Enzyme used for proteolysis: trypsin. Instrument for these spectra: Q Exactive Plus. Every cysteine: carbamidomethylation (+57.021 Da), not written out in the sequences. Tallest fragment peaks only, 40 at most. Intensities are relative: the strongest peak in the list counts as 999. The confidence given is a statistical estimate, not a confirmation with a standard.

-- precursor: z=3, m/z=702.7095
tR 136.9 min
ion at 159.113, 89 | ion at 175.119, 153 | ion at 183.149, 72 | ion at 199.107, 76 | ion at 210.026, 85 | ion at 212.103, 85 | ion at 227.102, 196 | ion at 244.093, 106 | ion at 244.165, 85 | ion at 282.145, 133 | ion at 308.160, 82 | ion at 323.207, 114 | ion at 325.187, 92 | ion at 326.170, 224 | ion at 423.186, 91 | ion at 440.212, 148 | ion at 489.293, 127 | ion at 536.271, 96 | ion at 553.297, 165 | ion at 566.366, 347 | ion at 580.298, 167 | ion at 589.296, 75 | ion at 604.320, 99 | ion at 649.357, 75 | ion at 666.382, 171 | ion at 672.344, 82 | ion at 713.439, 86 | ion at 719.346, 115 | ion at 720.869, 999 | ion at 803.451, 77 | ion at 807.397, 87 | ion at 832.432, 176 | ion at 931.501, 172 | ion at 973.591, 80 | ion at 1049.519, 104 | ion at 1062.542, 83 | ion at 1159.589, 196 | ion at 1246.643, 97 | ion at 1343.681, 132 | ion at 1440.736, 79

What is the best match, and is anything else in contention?
  NPLDLLPPSPMVLDDWKR [0.99]

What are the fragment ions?
y1 (175.119), b2 (212.103), PPS internal (282.145), b3-NH3 (308.160), b3 (325.187), PLD internal (326.170), b4-NH3 (423.186), b4 (440.212), y3 (489.293), b5-NH3 (536.271), b5 (553.297), y9²⁺ (580.298), y4 (604.320), b6-NH3 (649.357), b6 (666.382), y11²⁺ (672.344), y5 (719.346), y12²⁺ (720.869), y6 (832.432), y7 (931.501), y8 (1062.542), y9 (1159.589), y11 (1343.681), y12 (1440.736)

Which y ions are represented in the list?
y1, y3, y4, y5, y6, y7, y8, y9, y11 and y12.

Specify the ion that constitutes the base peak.
Ion: y12²⁺. m/z: 720.869. Corresponds to the last 12 residues (PPSPMVLDDWKR), charge 2+.